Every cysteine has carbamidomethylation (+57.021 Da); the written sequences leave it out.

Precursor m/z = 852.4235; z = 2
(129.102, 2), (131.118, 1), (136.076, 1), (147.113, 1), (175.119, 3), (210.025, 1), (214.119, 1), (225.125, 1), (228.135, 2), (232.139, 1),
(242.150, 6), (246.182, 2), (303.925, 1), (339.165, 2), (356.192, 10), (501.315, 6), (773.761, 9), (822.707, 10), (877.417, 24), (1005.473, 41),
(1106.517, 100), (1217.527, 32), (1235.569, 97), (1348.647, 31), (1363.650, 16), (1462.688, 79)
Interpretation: LQNLETQSCEVNLR, probability 0.99
PTMs: only the fixed ones
Elemental formula: C69H118N22O26S
Monoisotopic mass: 1702.8308 Da
Explained intensity: 84%
Protein: Uncharacterized protein (PPAR00522_LOCUS17158, A0A7S0YRN9)
Location: 420-433
Observed mass: 1702.832 Da
Order not fixed by the main ion series: L1-Q2, S8-E10, V11-L13
Fragment matches: 175.119 is y1, 214.119 is int(VN), 225.125 is b2-17, 228.135 is int(NL), 242.150 is b2, 339.165 is b3-17, 356.192 is b3, 501.315 is y4, 877.417 is y7, 1005.473 is y8, 1106.517 is y9, 1235.569 is y10, 1348.647 is y11, 1462.688 is y12

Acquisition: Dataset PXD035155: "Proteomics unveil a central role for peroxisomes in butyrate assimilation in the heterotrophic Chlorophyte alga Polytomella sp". The analysed material came from Polytomella sp. SAG 198.80. Digestion: trypsin. Which instrument? Q Exactive HF.